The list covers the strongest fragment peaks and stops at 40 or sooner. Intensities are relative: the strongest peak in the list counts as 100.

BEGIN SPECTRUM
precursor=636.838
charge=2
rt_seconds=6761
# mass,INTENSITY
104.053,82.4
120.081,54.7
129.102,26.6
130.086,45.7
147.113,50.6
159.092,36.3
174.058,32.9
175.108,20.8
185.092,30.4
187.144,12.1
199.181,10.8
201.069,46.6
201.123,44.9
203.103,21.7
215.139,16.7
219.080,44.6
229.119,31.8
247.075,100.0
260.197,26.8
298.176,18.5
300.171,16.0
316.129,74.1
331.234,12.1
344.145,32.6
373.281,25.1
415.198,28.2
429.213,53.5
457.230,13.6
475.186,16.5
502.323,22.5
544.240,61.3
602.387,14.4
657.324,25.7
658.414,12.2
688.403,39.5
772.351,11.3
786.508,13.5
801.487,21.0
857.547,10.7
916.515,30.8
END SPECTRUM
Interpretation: (-17.03)-QAFGPMLEGLVK
Confidence: 0.60
Neutral mass: 1271.661 Da
Assigned peaks: imm M = 104.053; imm F = 120.081; y1-H2O = 129.102; y1-NH3 = 130.086; y1 = 147.113; y6 = 658.414
Probably mixed in: TTLTAAIATVLAK/2 at m/z 637.39, with b2 = 203.103; y3 = 331.234; y6 = 602.387; y8 = 786.508; y9 = 857.547

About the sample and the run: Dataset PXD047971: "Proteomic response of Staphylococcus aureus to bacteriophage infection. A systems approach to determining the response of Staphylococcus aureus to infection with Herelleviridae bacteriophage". Source species: Staphylococcus aureus. Sample details: strain: SA191REV (sequence type 239); material: cells; medium: LB. Proteins were proteolysed with trypsin. The measurements were made on Q Exactive HF.